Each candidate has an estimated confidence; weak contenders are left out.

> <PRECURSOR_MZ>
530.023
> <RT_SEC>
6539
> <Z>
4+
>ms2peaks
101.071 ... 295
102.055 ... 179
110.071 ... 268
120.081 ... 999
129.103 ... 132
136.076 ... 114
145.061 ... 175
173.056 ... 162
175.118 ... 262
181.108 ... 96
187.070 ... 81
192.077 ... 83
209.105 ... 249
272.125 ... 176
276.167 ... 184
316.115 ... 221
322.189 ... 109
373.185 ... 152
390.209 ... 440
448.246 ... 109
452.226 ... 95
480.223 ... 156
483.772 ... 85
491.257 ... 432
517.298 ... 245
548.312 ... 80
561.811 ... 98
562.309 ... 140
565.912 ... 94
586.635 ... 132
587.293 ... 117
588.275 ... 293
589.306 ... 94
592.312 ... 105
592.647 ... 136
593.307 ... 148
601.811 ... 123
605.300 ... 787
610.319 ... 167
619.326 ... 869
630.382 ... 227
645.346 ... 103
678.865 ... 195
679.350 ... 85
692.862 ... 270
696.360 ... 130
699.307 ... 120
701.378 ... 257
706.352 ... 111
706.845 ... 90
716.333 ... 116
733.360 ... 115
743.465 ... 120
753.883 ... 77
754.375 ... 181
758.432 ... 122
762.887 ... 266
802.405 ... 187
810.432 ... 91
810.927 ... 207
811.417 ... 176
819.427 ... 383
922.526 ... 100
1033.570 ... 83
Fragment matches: 175.118 = y1+, 276.167 = y2+, 390.209 = y3+, 491.257 = y4+, 605.300 = y5+, 733.360 = y6+, 706.352 = y11++, 762.887 = y12++, 819.427 = y13++, 592.312 = y14+++, 173.056 = b2+, 272.125 = b3+, 480.223 = b5+, 593.307 = b6+, 562.309 = b10++, 619.326 = b11++, 692.862 = b12++, 373.185 = y3-NH3+, 587.293 = y5-H2O+, 588.275 = y5-NH3+, 716.333 = y6-NH3+, 753.883 = y12-H2O++, 754.375 = y12-NH3++, 810.432 = y13-H2O++, 810.927 = y13-NH3++, 610.319 = b11-H2O++, 145.061 = a2+, 452.226 = a5+, 181.108 = int(AH-CO), 209.105 = int(AH), 322.189 = int(AHL), 101.071 = immonium Q, 110.071 = immonium H, 120.081 = immonium F, 592.647 = y14+++ 13C
Match: DGVAHLLNRFNFQNTNTR [99%]
Chemical formula: C91H141N31O28; Monoisotopic mass: 2116.0562 Da; Backbone bonds with an ion: 14 of 17; From protein: Cytochrome b-c1 complex subunit 2, mitochondrial (QCR2, P07257); Species: Saccharomyces cerevisiae

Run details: Species of origin: Saccharomyces cerevisiae. Experimental condition: material: mitochondria. enzyme=trypsin. Spectra from Orbitrap Exploris 480.